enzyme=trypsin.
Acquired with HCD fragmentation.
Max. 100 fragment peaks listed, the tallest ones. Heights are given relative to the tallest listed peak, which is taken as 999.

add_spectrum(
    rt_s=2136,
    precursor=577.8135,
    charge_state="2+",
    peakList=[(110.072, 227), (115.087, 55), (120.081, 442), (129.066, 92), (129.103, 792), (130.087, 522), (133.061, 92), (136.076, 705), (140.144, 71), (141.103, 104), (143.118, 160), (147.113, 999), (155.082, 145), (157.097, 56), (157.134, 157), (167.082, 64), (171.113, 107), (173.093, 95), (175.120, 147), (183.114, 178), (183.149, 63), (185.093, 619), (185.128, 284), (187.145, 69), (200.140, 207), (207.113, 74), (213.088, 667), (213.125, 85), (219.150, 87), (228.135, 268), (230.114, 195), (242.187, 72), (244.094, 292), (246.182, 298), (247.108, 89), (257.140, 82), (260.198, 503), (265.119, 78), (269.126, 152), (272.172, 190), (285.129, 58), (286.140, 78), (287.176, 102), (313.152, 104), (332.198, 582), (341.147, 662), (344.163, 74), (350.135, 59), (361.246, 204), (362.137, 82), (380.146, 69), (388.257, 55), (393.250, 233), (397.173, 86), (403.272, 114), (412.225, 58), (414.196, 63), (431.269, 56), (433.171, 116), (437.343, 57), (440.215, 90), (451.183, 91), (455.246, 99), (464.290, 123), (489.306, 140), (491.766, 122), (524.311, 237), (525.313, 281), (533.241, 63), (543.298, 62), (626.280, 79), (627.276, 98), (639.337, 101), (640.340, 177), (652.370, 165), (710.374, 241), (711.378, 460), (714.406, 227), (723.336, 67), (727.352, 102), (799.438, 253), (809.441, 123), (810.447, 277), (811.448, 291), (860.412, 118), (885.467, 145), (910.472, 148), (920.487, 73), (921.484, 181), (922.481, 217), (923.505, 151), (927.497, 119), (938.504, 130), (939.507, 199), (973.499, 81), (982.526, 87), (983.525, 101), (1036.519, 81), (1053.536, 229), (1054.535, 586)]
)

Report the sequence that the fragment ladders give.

Neutral mass 1153.612 Da (precursor m/z 577.8135, 2+).

y-ion ladder, read starting at the C-terminus, from H2O plus a proton (19.018):
y1 147.113: +128.095 = K
y2 260.198: +113.085 = L/I
y3 388.257: +128.059 = Q
y4 489.306: +101.049 = T
y5 652.370: +163.064 = Y
y6 799.438: +147.068 = F
y7 927.497: +128.059 = Q
Step from the final y ion to the whole peptide (MH+): 227.12 = a mass that would fit A + R, or L/I + N, or Q + V

b ladder, starting at 1.007 for a proton, read from the N-terminus:
b? 129.066: +128.059 = a mass that would fit Q, or A + G
b? 228.135: +99.069 = V

That gives [128.059]VQFYTQLK; these steps do not settle the rest. L stands for leucine or isoleucine, which have the same mass.

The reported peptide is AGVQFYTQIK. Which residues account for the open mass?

128.059 = AG (calculated 128.059)
The peptide's calculated mass is 1153.613 Da.

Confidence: 99%
Peak annotations: y1 +K (147.113); y2 +I (260.198); y3 +Q (388.257); y4 +T (489.306); y5 +Y (652.370); y6 +F (799.438); y7 +Q (927.497); b2 +AG (129.066); b3 +V (228.135); y1-H2O (129.103); y1-NH3 (130.087); y2-H2O (242.187); y7-NH3 (910.472); y7-H2O++ (455.246); a3 (200.140); imm. F (120.081); imm. Y (136.076)